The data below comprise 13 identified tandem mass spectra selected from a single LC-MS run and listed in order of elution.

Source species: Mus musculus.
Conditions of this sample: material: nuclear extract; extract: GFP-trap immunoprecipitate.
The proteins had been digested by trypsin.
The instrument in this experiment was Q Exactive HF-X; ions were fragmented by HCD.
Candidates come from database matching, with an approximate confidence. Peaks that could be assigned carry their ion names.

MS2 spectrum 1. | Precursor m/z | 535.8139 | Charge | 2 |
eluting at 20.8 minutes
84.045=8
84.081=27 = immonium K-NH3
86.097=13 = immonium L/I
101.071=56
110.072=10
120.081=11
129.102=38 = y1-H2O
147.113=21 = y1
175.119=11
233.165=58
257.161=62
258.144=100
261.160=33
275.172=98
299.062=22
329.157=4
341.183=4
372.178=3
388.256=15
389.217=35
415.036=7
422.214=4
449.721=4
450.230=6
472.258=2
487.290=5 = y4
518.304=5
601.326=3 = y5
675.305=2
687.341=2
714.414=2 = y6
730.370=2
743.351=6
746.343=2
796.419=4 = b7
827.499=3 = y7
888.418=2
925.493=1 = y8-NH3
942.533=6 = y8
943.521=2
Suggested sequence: KDIINPDKK
Est. probability: 90%
Precursor mass error: +0.1 ppm; Cleavages seen: 7 of 8; Organism: Mus musculus

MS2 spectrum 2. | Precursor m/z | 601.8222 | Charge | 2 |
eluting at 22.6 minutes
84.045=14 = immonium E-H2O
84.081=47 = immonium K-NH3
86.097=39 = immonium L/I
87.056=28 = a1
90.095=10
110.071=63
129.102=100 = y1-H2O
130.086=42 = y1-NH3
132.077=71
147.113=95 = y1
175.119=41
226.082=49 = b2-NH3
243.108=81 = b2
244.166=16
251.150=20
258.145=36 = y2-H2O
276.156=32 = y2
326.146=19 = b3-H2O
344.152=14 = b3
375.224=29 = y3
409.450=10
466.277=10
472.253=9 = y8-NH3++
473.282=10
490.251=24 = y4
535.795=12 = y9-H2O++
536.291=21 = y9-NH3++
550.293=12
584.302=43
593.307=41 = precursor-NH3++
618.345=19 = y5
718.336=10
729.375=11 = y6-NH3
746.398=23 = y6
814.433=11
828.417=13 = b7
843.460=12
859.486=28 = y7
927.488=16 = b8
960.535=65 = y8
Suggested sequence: NQTLQKDVEK
Est. probability: 99%
Precursor mass error: -0.3 ppm; Cleavages seen: 8 of 9; Organism: Mus musculus

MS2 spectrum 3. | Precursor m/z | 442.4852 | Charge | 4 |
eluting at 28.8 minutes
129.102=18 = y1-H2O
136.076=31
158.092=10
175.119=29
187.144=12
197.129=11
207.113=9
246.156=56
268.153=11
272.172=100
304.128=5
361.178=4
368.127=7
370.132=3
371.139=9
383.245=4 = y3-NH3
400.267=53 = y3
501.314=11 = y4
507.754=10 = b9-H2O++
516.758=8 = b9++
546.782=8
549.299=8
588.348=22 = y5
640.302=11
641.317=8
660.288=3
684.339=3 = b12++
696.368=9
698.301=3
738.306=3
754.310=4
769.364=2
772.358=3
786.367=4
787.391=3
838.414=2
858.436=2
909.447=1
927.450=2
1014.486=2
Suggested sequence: EFRKPEASSFSTPRK
Est. probability: 90%
Precursor mass error: +0.3 ppm; Cleavages seen: 4 of 14; Organism: Mus musculus

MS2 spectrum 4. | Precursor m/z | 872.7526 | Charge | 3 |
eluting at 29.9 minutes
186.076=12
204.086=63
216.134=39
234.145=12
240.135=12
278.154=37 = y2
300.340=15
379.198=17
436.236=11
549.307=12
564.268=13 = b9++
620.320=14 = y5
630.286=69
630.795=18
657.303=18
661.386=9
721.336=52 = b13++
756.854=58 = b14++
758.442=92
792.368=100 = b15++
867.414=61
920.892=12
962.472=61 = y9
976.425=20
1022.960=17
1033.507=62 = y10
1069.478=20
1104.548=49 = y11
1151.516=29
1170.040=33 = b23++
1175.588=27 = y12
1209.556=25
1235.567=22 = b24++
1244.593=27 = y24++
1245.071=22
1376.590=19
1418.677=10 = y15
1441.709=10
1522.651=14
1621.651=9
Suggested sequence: KAEQQQREEAGGEAAAAAAERGEMK
Est. probability: 90%
Precursor mass error: +0.1 ppm; Cleavages seen: 10 of 24; Organism: Mus musculus

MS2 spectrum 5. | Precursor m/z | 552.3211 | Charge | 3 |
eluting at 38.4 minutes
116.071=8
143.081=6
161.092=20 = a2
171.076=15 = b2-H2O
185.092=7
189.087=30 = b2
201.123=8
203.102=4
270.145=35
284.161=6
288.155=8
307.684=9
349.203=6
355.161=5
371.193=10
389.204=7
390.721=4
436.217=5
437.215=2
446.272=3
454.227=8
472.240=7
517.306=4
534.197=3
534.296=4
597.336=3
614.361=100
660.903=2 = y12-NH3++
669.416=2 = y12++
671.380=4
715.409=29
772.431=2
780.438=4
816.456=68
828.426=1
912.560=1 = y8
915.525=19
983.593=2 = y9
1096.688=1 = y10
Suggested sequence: STEQILATLKGHTKK
Est. probability: 90%
Precursor mass error: +0.1 ppm; Cleavages seen: 5 of 14; Organism: Mus musculus

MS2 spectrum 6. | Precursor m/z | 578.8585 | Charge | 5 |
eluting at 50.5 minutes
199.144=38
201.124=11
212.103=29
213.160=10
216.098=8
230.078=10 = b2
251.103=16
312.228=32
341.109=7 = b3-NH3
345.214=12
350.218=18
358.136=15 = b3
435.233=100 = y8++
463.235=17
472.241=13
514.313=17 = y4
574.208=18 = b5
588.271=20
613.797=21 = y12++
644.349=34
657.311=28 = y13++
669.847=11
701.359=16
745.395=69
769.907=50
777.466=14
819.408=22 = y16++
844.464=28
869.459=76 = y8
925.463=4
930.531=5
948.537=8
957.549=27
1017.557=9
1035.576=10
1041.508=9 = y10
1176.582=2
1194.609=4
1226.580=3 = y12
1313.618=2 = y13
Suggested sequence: NDQDTWDYTNPNLSGQGDPGSNPNKR
Est. probability: 90%
Precursor mass error: +0.4 ppm; Cleavages seen: 9 of 25; Organism: Mus musculus
Probably mixed in: VVLVTGAGGGLGR, charge 2, m/z 578.35; its peaks: 199.144 (b2), 312.228 (b3), 644.349 (y8), 745.395 (y9), 844.464 (y10), 957.549 (y11)

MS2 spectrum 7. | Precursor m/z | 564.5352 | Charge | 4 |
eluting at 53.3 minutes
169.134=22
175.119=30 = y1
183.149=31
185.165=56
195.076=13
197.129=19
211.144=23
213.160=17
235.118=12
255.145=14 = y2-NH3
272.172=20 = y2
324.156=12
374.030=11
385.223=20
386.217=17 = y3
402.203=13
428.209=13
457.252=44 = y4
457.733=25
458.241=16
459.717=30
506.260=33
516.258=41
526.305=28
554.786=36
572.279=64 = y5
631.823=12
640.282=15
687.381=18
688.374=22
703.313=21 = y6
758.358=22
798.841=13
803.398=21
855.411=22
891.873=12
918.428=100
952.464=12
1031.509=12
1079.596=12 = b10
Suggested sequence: AQTQRPNLIGLTSGDMDANPR
Est. probability: 90%
Precursor mass error: -0.3 ppm; Cleavages seen: 7 of 20; Organism: Mus musculus

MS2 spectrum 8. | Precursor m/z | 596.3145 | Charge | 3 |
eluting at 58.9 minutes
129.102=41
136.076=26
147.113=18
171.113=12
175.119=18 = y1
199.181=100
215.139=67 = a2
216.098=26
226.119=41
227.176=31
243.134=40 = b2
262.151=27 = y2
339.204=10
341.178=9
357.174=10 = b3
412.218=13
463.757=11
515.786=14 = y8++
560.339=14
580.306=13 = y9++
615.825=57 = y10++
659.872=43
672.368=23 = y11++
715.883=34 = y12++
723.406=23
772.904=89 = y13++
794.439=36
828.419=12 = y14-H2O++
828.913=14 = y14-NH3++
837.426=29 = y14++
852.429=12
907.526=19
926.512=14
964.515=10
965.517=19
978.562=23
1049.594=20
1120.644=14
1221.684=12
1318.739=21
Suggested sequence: LENSLAELEQLRESR
Est. probability: 99%
Precursor mass error: -0.2 ppm; Cleavages seen: 9 of 14; Organism: Mus musculus

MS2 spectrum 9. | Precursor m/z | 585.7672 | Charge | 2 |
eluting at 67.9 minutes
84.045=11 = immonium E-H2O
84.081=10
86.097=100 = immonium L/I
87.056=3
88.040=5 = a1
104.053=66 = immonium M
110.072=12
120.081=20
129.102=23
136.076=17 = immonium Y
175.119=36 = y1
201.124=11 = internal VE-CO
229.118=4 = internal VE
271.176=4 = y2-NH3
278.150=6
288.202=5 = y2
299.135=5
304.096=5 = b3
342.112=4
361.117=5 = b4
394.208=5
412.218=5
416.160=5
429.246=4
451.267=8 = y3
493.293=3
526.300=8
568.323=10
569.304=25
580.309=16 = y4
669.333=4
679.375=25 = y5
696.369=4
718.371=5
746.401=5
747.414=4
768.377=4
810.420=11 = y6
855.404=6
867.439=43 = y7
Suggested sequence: DGMGMVEYLR
Est. probability: 99%
Precursor mass error: -0.9 ppm; Cleavages seen: 7 of 9; Organism: Mus musculus

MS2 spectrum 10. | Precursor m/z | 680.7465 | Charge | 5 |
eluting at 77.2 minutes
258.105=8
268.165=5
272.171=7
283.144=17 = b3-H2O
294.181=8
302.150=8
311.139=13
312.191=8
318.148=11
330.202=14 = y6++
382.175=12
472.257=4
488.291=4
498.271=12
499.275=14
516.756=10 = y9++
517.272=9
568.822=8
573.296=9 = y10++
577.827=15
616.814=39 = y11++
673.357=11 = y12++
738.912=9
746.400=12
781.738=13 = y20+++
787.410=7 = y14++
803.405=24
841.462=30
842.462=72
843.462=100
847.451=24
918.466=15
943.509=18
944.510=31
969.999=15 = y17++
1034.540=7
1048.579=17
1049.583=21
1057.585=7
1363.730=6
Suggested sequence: TAQETVQEGIFEKHLDDLISIEEDAGTRVR
Est. probability: 90%
Precursor mass error: +0.2 ppm; Cleavages seen: 8 of 29; Organism: Mus musculus

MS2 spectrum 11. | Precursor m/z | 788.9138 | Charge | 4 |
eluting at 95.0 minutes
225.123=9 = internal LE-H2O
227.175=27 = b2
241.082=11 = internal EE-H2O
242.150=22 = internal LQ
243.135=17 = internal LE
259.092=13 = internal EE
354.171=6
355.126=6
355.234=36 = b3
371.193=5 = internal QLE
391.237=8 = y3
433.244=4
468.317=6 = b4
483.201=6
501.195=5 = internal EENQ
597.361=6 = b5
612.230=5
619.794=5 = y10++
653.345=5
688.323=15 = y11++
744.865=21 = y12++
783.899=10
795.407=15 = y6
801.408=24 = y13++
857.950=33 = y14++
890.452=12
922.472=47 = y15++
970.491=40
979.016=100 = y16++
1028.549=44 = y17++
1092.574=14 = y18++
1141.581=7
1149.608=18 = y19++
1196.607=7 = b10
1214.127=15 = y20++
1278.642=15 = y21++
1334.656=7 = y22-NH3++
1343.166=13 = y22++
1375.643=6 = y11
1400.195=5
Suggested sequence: LLQLEEENQVLELLIHRDGDFQELMK
Est. probability: 99%
Precursor mass error: +1.2 ppm; Cleavages seen: 17 of 25; Organism: Mus musculus

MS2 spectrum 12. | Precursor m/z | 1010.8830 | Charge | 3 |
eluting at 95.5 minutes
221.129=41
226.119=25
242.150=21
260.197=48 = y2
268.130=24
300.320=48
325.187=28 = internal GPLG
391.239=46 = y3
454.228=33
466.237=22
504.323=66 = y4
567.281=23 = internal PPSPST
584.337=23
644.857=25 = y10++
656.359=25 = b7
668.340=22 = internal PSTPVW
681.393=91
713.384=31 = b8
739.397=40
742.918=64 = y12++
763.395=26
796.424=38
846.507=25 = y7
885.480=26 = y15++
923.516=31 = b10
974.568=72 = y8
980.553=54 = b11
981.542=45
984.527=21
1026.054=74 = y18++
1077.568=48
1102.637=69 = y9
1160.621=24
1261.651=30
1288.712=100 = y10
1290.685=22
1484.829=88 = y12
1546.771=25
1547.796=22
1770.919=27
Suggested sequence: ALPSSSLGPLGPPSPSTPVWQQQTILMLK
Est. probability: 90%
Precursor mass error: +0.4 ppm; Cleavages seen: 13 of 28; Organism: Mus musculus

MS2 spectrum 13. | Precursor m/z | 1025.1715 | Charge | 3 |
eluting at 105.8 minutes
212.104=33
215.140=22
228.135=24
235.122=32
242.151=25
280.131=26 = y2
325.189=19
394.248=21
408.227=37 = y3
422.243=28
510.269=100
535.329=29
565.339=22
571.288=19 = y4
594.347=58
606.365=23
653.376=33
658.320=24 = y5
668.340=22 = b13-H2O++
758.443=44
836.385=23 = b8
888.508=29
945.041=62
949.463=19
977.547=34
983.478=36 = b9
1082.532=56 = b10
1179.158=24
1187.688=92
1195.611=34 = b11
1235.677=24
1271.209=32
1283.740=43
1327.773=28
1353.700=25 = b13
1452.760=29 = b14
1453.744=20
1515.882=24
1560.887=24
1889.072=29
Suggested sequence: GIDVHNAEFVLTGVLTQTLDYESYKFN
Est. probability: 90%
Precursor mass error: -5.0 ppm; Cleavages seen: 10 of 26; Organism: Mus musculus